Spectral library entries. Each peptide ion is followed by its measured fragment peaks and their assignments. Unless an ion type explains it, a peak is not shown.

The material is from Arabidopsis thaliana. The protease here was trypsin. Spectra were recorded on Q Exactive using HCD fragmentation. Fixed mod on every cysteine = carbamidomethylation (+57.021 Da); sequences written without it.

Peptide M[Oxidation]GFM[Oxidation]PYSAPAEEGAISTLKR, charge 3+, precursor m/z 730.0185
175.119	56	y1+
205.064	53	b2+
288.134	22	b3-CH4SO+
298.139	25	internal-PAE
352.131	64	b3+
517.352	27	y4+
604.378	77	y5+
636.348	81	y12++
717.465	44	y6+
788.506	25	y7+
845.518	79	y8+
853.356	52	b8-CH4SO+
974.562	84	y9+
1103.604	41	y10+
1271.691	100	y12+
1342.724	27	y13+
Match confidence: 99%

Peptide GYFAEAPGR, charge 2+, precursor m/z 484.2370
70.066	100	immonium P
84.045	25	immonium E-H2O
102.055	11	immonium E
112.087	11	immonium R-NH3
120.081	96	immonium F
136.076	42	immonium Y
158.092	7	y1-NH3+
175.120	31	y1+
193.097	35	a2+
312.167	9	y3-NH3+
329.193	10	y3+
368.164	7	b3+
400.230	20	y4+
529.274	20	y5+
600.309	21	y6+
747.377	8	y7+
Match confidence: 99%

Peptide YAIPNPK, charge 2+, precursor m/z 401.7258
70.066	33	immonium P
84.081	23	immonium K-NH3
86.097	93	immonium L/I
87.056	6	immonium N
129.102	34	y1-H2O+
130.086	9	y1-NH3+
136.075	100	immonium Y
147.112	17	y1+
185.128	4	internal-AI
207.112	33	a2+
212.102	13	internal-PN
226.155	8	y2-H2O+
228.134	4	y4++
235.107	17	b2+
244.165	49	y2+
325.188	3	internal-IPN
341.180	4	y3-NH3+
358.207	8	y3+
455.259	38	y4+
568.342	9	y5+
639.375	3	y6+
Match confidence: 99%